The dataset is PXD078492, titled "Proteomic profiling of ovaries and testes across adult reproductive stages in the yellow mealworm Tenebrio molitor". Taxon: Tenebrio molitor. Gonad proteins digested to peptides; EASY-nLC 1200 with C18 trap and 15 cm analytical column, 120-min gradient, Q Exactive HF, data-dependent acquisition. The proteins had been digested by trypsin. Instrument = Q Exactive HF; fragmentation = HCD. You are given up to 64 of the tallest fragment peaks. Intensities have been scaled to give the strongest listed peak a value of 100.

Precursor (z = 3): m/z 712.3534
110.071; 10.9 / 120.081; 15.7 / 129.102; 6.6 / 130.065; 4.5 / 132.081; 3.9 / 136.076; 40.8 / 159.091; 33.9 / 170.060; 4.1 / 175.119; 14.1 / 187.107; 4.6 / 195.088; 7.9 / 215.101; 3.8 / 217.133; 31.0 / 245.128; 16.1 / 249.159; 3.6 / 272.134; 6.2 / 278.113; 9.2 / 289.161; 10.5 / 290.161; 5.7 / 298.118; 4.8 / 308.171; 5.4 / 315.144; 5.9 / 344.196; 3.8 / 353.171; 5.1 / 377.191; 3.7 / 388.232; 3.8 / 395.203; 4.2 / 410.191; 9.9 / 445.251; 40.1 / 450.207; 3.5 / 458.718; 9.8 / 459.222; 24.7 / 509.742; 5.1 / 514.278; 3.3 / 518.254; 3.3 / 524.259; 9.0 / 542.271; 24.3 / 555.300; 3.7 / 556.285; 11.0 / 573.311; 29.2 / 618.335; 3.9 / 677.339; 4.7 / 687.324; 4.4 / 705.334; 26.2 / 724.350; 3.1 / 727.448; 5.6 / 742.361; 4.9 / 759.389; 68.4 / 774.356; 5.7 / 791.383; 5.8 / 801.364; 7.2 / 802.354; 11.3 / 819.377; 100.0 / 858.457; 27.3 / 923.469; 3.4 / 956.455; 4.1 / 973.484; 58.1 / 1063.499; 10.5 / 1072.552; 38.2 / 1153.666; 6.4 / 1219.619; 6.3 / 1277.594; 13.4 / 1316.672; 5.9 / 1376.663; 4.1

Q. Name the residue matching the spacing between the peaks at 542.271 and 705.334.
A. Observed difference: 163.063. Matching residue: tyrosine (Y). Residue mass: 163.063.

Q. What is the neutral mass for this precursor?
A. 2134.038 Da; that is (m/z − 1.00728) times 3.

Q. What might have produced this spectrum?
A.
1. HGLSFYNPFVDVWQGVNR, secure

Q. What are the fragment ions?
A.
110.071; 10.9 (immonium H) / 120.081; 15.7 (immonium F) / 129.102; 6.6 (unknown) / 130.065; 4.5 (unknown) / 132.081; 3.9 (unknown) / 136.076; 40.8 (immonium Y) / 159.091; 33.9 (immonium W) / 170.060; 4.1 (unknown) / 175.119; 14.1 (y1) / 187.107; 4.6 (VD-CO internal) / 195.088; 7.9 (b2) / 215.101; 3.8 (VD internal) / 217.133; 31.0 (PF-CO internal) / 245.128; 16.1 (PF internal) / 249.159; 3.6 (unknown) / 272.134; 6.2 (y2-NH3) / 278.113; 9.2 (YN internal) / 289.161; 10.5 (y2) / 290.161; 5.7 (b3-H2O) / 298.118; 4.8 (unknown) / 308.171; 5.4 (b3) / 315.144; 5.9 (WQ internal) / 344.196; 3.8 (PFV internal) / 353.171; 5.1 (b6++) / 377.191; 3.7 (b4-H2O) / 388.232; 3.8 (y3) / 395.203; 4.2 (b4) / 410.191; 9.9 (b7++) / 445.251; 40.1 (y4) / 450.207; 3.5 (b8-NH3++) / 458.718; 9.8 (b8++) / 459.222; 24.7 (PFVD internal) / 509.742; 5.1 (unknown) / 514.278; 3.3 (a5) / 518.254; 3.3 (unknown) / 524.259; 9.0 (b5-H2O) / 542.271; 24.3 (b5) / 555.300; 3.7 (unknown) / 556.285; 11.0 (y5-NH3) / 573.311; 29.2 (y5) / 618.335; 3.9 (unknown) / 677.339; 4.7 (a6) / 687.324; 4.4 (b6-H2O) / 705.334; 26.2 (b6) / 724.350; 3.1 (unknown) / 727.448; 5.6 (unknown) / 742.361; 4.9 (y6-NH3) / 759.389; 68.4 (y6) / 774.356; 5.7 (unknown) / 791.383; 5.8 (a7) / 801.364; 7.2 (b7-H2O) / 802.354; 11.3 (b7-NH3) / 819.377; 100.0 (b7) / 858.457; 27.3 (y7) / 923.469; 3.4 (unknown) / 956.455; 4.1 (y8-NH3) / 973.484; 58.1 (y8) / 1063.499; 10.5 (b9) / 1072.552; 38.2 (y9) / 1153.666; 6.4 (unknown) / 1219.619; 6.3 (y10) / 1277.594; 13.4 (b11) / 1316.672; 5.9 (y11) / 1376.663; 4.1 (b12)

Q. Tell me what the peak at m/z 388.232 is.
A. m/z 388.232 is y3: the last 3 residues (VNR), charge 1+.

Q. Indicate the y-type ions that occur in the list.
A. y1, y2, y3, y4, y5, y6, y7, y8, y9, y10 and y11.

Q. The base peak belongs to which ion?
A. The signal at m/z 819.377 corresponds to b7, namely the first 7 residues (HGLSFYN), charge 1+.